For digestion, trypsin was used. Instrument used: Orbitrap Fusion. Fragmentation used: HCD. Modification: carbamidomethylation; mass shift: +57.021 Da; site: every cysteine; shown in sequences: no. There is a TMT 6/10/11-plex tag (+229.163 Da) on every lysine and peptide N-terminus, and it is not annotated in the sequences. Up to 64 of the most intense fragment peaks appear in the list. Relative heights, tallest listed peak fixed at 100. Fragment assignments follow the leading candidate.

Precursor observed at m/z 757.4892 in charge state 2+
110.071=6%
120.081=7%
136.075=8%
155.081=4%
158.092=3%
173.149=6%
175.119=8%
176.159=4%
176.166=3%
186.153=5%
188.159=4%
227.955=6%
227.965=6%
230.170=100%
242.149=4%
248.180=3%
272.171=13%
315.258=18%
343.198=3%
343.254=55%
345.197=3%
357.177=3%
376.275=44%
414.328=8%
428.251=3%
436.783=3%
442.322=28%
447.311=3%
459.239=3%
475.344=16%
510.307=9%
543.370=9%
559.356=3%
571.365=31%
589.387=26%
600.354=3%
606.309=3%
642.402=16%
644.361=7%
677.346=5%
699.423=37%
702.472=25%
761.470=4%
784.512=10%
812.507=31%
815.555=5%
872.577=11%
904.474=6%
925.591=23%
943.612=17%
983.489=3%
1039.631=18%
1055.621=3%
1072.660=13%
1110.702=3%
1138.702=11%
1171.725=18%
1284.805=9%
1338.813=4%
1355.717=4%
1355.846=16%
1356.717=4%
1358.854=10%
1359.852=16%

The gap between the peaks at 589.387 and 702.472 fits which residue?
That is a gap of 113.085, so it matches leucine or isoleucine (L/I) (residue mass 113.084).

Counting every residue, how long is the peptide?
A total of 10 residues.

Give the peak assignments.
y1 376.275
y2 475.344
y3 589.387
y4 702.472
y5 815.555
y6 872.577
y7 943.612
y8 1072.660
y9 1171.725
b1 343.254
b2 442.322
b3 571.365
b4 642.402
b5 699.423
b6 812.507
b7 925.591
b8 1039.631
b9 1138.702
y8-NH3 1055.621
a1 315.258
a2 414.328
a3 543.370
a6 784.512
a9 1110.702
int(AGI) 242.149
int(VEAG) 357.177
whole tag 230.170

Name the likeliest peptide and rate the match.
* LVEAGILNVK, 99%

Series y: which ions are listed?
y1, y2, y3, y4, y5, y6, y7, y8 and y9.